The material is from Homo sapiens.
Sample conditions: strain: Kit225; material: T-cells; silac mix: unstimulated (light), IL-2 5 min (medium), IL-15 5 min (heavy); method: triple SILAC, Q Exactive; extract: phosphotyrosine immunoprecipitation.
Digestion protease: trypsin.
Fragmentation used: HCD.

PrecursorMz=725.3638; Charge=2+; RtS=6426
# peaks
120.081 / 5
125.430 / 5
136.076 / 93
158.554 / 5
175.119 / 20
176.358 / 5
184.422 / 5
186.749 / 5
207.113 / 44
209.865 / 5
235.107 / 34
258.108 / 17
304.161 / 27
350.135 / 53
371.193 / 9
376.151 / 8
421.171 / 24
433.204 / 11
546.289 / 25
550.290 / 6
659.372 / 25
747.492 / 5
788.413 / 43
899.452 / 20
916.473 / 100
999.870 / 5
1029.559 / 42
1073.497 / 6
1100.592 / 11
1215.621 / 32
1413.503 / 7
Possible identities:
- YADALQEIIQ(+0.98)ER (0.99)
Modified residues: deamidation on Q10 | Chemical formula: C63H100N16O23 | Mass error: -1.2 ppm
Ion assignments: immonium Y 136.08, y1 175.12, a2 207.11, b2 235.11, internal QE 258.11, y2 304.16, b3 350.14, internal LQE 371.19, b4 421.17, y3 433.20, y4 546.29, y5 659.37, y6 788.41, y7-NH3 899.45, y7 916.47, y8 1029.56, y9 1100.59, y10 1215.62